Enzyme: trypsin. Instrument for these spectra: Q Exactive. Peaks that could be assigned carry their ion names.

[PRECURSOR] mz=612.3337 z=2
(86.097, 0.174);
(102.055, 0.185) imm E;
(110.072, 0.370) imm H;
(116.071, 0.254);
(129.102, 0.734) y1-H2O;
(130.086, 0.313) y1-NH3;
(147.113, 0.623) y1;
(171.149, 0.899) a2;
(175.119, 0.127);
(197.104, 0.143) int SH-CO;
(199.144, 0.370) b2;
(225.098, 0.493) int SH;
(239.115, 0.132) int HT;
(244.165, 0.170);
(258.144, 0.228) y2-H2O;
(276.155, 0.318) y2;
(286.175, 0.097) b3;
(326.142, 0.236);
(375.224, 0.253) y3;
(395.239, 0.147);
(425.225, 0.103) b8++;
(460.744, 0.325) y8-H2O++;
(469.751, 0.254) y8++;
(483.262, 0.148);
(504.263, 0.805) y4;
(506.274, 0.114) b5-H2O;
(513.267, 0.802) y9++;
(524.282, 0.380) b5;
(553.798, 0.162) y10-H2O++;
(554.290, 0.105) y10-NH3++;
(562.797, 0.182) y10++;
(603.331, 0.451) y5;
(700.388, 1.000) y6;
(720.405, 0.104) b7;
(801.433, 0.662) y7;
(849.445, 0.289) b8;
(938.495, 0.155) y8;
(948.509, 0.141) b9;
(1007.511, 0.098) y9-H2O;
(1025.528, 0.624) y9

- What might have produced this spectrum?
  VVSHTPVEVEK
Chance of being right: 0.99
Close rivals: none close

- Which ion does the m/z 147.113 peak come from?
  The identity of the m/z 147.113 peak is y1: the last residue (K), charge 1+.

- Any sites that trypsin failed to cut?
  It has none.

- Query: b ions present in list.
  b2, b3, b5, b7, b8 and b9.

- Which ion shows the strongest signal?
  m/z: 700.388 | Ion: y6 | Description: the last 6 residues (PVEVEK), charge 1+